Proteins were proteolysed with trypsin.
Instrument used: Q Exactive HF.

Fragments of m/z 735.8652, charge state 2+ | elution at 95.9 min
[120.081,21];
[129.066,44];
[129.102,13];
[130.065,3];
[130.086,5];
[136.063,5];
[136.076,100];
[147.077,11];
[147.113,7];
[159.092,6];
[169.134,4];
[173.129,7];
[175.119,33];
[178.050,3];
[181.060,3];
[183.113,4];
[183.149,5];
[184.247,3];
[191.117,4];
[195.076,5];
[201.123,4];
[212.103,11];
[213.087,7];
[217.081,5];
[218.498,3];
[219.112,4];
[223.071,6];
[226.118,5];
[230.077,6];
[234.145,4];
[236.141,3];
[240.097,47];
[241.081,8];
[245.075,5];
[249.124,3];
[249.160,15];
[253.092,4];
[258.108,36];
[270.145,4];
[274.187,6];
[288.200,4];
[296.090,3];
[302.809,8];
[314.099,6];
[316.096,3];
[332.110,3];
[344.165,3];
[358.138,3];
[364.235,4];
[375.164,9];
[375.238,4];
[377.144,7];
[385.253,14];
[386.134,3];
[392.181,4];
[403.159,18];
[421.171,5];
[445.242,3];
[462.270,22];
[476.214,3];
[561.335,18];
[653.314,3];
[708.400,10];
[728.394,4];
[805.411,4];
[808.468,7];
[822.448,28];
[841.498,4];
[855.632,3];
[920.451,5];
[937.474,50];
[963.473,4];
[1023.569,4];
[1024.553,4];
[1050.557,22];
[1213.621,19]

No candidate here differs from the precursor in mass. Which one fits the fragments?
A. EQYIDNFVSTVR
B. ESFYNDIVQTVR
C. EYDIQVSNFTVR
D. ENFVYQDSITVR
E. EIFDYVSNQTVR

EQYIDNFVSTVR, candidate A. How many b and y ions does each candidate match? 12 for A, 4 for B, 4 for C, 3 for D and 3 for E.

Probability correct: 0.99
Fragment ions: 175.119 [y1], 274.187 [y2], 375.238 [y3], 462.270 [y4], 561.335 [y5], 708.400 [y6], 822.448 [y7], 937.474 [y8], 1050.557 [y9], 1213.621 [y10], 258.108 [b2], 421.171 [b3], 445.242 [y4-NH3], 920.451 [y8-NH3], 240.097 [b2-H2O], 241.081 [b2-NH3], 403.159 [b3-H2O], 173.129 [internal-TV-CO], 183.113 [internal-TV-H2O], 201.123 [internal-TV], 230.077 [internal-DN], 377.144 [internal-DNF], 392.181 [internal-YID], 476.214 [internal-DNFV], 120.081 [F immonium], 136.076 [Y immonium]